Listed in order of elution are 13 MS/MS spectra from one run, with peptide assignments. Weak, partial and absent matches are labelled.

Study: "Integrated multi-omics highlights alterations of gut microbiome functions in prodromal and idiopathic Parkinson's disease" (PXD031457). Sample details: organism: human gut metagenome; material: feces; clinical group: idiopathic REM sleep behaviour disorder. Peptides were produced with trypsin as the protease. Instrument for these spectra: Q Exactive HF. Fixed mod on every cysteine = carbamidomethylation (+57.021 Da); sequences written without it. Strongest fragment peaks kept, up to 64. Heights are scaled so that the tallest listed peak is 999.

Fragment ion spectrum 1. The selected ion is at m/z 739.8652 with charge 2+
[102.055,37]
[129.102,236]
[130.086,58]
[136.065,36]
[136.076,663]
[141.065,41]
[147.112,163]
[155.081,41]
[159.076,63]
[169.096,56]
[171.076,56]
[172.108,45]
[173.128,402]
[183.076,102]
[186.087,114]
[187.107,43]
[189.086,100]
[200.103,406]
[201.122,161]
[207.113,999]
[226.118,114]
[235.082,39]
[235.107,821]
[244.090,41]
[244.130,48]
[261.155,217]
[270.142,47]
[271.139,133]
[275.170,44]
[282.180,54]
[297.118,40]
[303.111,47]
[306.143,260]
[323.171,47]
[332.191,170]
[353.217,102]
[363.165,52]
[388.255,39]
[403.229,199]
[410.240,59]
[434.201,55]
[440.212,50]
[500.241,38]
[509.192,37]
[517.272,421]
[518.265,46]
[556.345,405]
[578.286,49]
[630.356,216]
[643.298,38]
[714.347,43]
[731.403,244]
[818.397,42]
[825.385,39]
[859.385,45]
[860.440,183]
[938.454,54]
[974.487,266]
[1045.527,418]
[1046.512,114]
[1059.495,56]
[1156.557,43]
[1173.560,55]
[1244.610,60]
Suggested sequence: none found

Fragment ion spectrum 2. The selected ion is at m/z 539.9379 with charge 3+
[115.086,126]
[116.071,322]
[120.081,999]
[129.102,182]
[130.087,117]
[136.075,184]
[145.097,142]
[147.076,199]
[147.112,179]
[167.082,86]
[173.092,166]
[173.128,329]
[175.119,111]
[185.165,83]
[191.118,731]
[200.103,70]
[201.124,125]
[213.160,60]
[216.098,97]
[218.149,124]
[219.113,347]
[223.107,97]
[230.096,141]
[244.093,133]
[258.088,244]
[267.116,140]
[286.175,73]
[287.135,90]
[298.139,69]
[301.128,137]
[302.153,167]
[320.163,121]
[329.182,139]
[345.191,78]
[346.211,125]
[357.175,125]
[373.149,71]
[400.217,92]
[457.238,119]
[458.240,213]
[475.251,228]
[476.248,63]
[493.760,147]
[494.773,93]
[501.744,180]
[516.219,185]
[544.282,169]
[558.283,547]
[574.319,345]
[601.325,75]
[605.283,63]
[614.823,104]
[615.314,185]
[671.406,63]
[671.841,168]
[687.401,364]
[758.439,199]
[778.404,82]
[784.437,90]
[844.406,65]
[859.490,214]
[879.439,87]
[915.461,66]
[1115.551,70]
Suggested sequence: ISQAVHAAHAEINEAG (prob. 0.99)
Error: +0.7 ppm
What each peak is: y2 147.076 | a2 173.128 | b2 201.124 | int SQA 287.135 | b3 329.182 | b7-H2O 2+ 345.191 | int EIN 357.175 | b4 400.217 | b9 2+ 458.240 | b10 2+ 493.760 | b11 2+ 558.283 | b12 2+ 614.823 | b13 2+ 671.841 | b11 1115.551

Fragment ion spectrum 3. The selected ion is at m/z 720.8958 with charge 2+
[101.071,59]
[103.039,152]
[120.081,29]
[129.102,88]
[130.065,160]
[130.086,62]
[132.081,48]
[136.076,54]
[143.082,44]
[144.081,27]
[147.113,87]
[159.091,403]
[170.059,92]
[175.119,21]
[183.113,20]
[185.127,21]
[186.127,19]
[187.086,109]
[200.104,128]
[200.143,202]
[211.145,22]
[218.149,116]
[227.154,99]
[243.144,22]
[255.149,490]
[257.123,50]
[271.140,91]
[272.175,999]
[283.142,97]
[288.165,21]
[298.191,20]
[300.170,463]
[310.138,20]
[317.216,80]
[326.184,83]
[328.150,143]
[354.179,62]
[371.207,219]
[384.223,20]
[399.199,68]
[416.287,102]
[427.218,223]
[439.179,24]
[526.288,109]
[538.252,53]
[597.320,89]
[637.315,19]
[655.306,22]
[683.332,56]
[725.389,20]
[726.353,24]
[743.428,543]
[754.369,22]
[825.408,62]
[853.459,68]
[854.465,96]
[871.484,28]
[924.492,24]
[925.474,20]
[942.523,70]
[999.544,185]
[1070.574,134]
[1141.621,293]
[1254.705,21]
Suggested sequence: unassigned

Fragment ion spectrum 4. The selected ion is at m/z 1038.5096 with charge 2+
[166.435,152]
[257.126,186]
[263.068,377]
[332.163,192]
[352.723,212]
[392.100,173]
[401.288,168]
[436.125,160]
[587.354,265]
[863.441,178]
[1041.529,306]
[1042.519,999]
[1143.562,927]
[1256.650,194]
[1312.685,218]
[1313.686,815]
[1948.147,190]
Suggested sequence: AIM[Oxidation]DSDLGITPENN[Deamidated]GEIIR selected as M+1 (prob. 0.80)
What each peak is: b3 332.163 | y3 401.288 | y5 587.354 | y9 1042.519 | y10 1143.562 | y11 1256.650 | y12 1313.686

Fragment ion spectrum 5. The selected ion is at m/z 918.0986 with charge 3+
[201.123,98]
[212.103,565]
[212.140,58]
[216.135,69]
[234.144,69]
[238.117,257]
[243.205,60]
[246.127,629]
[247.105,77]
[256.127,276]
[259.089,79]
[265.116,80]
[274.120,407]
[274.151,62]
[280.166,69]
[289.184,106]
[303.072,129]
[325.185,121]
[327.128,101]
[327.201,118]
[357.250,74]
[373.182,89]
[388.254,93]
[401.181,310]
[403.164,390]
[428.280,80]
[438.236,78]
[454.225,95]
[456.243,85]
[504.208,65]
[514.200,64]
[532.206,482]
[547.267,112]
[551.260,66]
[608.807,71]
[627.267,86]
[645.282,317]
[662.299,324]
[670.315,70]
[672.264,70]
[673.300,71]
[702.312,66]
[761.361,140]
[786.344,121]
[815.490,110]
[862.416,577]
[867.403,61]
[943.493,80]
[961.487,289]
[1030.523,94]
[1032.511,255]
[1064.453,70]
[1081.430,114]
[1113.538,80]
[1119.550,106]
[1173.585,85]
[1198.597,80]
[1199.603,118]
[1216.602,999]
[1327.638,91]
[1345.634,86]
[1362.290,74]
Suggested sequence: CIEEIGTYDPNLEPSAVTVDEEAAK selected as M+2 (prob. 0.99)
What each peak is: y2-NH3 201.123 | int PN 212.103 | int PSA-H2O 238.117 | a2 246.127 | int TY-H2O 247.105 | int PSA 256.127 | int EE 259.089 | int TY 265.116 | b2 274.120 | y3 289.184 | int PNL 325.185 | int DPN 327.128 | b3 403.164 | int PNLE 454.225 | int PSAVT 456.243 | a4 504.208 | b4-H2O 514.200 | b4 532.206 | y5 547.267 | y12 2+ 608.807 | b5 645.282 | y6 662.299 | b6 702.312 | y7 761.361 | y8 862.416 | y9 961.487 | y10 1032.511 | b9 1081.430 | y11 1119.550 | y12-H2O 1198.597 | y12-H2O 13C 1199.603 | y12 1216.602 | y13-H2O 1327.638 | y13 1345.634

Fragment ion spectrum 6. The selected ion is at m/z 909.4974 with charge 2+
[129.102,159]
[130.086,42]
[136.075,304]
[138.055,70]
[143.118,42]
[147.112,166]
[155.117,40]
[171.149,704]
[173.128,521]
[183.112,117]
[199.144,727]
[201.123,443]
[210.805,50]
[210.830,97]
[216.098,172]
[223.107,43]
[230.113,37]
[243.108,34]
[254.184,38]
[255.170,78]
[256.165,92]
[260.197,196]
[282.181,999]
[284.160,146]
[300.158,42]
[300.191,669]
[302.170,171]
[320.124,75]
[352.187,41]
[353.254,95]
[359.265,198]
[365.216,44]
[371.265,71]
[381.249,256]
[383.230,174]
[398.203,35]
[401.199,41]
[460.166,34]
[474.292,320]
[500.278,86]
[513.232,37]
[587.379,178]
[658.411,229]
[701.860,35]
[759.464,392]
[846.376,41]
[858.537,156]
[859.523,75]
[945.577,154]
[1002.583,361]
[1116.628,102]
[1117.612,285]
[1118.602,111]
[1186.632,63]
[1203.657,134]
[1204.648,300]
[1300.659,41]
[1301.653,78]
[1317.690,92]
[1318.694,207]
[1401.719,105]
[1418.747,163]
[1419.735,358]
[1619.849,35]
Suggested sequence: VVTVTNSN[Deamidated]GSVTALDVLK (prob. 0.85); alternatively VVTVTN[Deamidated]SNGSVTALDVLK (prob. 0.10)
Too few site-determining ions to place the modification firmly.
Error: +1.1 ppm
What each peak is for the first candidate: y1-H2O 129.102 | y1-NH3 130.086 | y1 147.112 | a2 171.149 | int VT-CO 173.128 | int VT-H2O 183.112 | b2 199.144 | int VT 201.123 | int TN 216.098 | y2 260.197 | b3-H2O 282.181 | int TVT-H2O 284.160 | int ALD 300.158 | b3 300.191 | int TVT 302.170 | y3 359.265 | b4-H2O 381.249 | y4 474.292 | y5 587.379 | y6 658.411 | y14-NH3 2+ 701.860 | y7 759.464 | y8 858.537 | y9 945.577 | y10 1002.583 | y11 1117.612 | y12-H2O 1186.632 | y12 1204.648 | y13-H2O 1300.659 | y13-NH3 1301.653 | y13 1318.694 | y14-H2O 1401.719 | y14 1419.735 | y16 1619.849

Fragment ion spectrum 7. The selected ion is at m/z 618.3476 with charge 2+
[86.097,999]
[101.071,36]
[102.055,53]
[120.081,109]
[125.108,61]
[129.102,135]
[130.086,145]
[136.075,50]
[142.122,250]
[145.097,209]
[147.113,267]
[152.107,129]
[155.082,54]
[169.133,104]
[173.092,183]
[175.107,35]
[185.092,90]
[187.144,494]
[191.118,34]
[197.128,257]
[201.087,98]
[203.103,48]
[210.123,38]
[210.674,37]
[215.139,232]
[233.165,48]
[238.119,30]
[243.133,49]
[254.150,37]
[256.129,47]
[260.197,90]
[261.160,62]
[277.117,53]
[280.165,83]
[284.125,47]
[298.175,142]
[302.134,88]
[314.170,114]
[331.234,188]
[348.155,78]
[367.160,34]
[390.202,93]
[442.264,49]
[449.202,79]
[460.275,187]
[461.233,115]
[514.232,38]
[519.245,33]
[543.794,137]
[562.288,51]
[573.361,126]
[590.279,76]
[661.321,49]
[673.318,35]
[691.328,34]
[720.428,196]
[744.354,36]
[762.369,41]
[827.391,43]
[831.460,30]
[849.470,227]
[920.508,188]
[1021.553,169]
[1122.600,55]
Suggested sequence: not identified

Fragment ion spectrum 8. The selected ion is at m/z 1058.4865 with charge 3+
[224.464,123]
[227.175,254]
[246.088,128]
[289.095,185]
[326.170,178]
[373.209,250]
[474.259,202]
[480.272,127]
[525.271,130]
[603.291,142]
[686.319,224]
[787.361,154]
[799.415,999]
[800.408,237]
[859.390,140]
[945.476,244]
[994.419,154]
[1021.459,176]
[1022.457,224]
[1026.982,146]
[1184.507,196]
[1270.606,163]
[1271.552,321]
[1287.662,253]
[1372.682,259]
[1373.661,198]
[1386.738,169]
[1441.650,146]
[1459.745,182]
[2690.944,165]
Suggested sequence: QCVCPQGYVGYQCLSPLESFPVETPEK selected as M+1 (prob. 0.90)
What each peak is: b2 289.095 | int PVE 326.170 | y3 373.209 | y4 474.259 | y5 603.291 | y7 799.415 | y12 1372.682 | y13 1459.745

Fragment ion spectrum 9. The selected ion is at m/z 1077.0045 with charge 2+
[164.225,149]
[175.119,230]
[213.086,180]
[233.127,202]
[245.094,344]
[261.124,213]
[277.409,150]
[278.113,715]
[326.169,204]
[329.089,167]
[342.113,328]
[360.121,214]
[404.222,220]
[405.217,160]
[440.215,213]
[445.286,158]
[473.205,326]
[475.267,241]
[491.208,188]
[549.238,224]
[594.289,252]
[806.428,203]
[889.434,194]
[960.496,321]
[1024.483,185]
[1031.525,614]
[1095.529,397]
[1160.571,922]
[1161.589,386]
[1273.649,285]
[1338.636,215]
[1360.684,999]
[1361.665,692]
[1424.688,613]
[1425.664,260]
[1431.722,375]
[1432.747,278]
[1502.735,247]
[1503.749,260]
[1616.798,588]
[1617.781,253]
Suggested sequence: M[Oxidation]PDLNAASLESAMSMIAGTAR (prob. 0.55); alternatively MP[Oxidation]DLNAASLESAMSMIAGTAR (prob. 0.35)
Too few site-determining ions to place the modification firmly.
What each peak is for the first candidate: y1 175.119 | b2 245.094 | int PDL 326.169 | b3-H2O 342.113 | b3 360.121 | y4 404.222 | int PDLN 440.215 | b4 473.205 | y5 475.267 | b6-CH4SO 594.289 | y8 806.428 | y11 1095.529 | y14 1424.688

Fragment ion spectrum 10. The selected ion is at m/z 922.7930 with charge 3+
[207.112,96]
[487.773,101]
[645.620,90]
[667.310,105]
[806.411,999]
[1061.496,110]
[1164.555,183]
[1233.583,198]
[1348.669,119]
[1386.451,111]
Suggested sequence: VTGFENITDAANIALAGDSVPVGQYSR selected as M+1 (prob. 0.20); alternatively VTGFENITDAAN[Deamidated]IALAGDSVPVGQYSR (prob. 0.20); alternatively VTGFEN[Deamidated]ITDAANIALAGDSVPVGQYSR (prob. 0.20)
The 1 Da shift has two readings: isotope or deamidation.
What each peak is for the first candidate: y7 806.411 | y11 1164.555 | b12 1233.583 | y13 1348.669

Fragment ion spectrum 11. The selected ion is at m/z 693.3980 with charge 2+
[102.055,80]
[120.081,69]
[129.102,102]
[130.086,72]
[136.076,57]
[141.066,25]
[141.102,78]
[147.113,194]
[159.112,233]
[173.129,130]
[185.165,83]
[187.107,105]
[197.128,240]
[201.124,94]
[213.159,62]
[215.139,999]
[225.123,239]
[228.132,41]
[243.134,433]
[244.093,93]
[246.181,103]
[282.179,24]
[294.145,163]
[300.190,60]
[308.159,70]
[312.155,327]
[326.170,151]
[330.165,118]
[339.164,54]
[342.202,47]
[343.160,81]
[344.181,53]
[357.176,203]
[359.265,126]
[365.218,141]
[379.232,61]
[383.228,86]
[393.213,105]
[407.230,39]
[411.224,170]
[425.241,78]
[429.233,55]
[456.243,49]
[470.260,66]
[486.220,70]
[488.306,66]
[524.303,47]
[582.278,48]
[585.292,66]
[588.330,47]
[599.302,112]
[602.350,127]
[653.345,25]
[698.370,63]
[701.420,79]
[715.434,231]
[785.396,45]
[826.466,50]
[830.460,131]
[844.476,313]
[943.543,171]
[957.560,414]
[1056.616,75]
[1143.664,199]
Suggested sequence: none found

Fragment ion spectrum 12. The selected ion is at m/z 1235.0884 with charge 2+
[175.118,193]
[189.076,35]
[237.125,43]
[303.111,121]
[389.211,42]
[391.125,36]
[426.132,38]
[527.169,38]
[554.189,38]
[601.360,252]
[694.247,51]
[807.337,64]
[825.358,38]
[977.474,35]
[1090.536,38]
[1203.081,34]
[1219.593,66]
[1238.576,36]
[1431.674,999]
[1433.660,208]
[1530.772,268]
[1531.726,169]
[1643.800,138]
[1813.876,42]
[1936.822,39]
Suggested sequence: TYM[Oxidation]DQGLLVPDELTCDLVVDR selected as M+1 (prob. 0.90)
What each peak is: y1 175.118 | a2 237.125 | y3 389.211 | int M[Oxidation]DQ 391.125 | int YM[Oxidation]D 426.132 | int YM[Oxidation]DQ 554.189 | y5 601.360 | b6-H2O 694.247 | b7-H2O 807.337 | b7 825.358 | y8 977.474 | y9 1090.536 | y10 1219.593 | y12 1431.674 | y13 1530.772 | y14 1643.800

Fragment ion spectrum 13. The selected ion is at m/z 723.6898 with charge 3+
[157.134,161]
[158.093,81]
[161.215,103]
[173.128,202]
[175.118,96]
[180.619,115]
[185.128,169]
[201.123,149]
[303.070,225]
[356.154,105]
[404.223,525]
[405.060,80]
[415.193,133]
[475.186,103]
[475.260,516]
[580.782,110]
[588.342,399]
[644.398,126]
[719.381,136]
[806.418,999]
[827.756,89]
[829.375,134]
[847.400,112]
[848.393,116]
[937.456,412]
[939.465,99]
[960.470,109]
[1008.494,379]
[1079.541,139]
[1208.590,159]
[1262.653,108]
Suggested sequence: M[Oxidation]KDLNAASLEAAMSMIAGTAR selected as M+1 (prob. 0.99)
What each peak is: int IA-CO 157.134 | y1-NH3 158.093 | int SL-CO 173.128 | y1 175.118 | int IA 185.128 | int SL 201.123 | y4 404.223 | b8-H2O 2+ 415.193 | y5 475.260 | b11 2+ 580.782 | y6 588.342 | y7 719.381 | y8 806.418 | b8-H2O 829.375 | b8 847.400 | y9 937.456 | b9 960.470 | y10 1008.494 | y11 1079.541 | y12 1208.590